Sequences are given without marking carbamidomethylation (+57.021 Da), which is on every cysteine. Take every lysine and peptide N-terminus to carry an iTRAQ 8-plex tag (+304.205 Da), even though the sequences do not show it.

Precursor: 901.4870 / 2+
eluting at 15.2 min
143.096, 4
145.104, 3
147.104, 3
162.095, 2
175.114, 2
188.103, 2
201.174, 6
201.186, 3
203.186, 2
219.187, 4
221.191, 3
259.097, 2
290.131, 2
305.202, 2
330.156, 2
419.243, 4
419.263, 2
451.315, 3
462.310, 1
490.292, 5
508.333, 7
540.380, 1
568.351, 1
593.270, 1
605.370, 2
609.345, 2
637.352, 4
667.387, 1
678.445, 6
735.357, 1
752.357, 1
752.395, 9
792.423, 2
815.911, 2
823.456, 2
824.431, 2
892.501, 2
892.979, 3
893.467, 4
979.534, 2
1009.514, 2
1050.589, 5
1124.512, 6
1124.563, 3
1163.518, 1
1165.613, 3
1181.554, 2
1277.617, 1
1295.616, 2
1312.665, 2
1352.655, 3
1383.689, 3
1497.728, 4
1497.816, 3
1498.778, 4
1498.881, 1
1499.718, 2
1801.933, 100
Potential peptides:
  NAFDAGEDGLGK (prob. 0.99)
Modified residues: only the fixed ones
Chemical formula: C64[13C]14H124N20[15N]2O26
Monoisotopic mass: 1800.9468 Da
Explained intensity: 26%
Backbone bonds with an ion: 9 of 11
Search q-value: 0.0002
Observed mass: 1800.959 Da
Labelled peaks: 451.315 (y1), 508.333 (y2), 678.445 (y4), 979.534 (y7), 1050.589 (y8), 1165.613 (y9), 1312.665 (y10), 1383.689 (y11), 419.263 (b1), 490.292 (b2), 637.352 (b3), 752.395 (b4), 1124.512 (b8), 1181.554 (b9), 735.357 (b4-17), 1163.518 (b9-18), 1277.617 (b10-17), 892.979 (p-17^2)

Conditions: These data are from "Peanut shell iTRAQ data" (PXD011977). The sample is from Arachis hypogaea. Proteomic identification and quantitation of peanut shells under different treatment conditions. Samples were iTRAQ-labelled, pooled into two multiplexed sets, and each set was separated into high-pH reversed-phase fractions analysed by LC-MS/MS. Conditions of this sample: run type: fraction series; material: shell; extract: high-pH reversed-phase peptide fraction; itraq channels: mixed treatment conditions. Proteolytic enzyme: trypsin. Source instrument: TripleTOF 5600.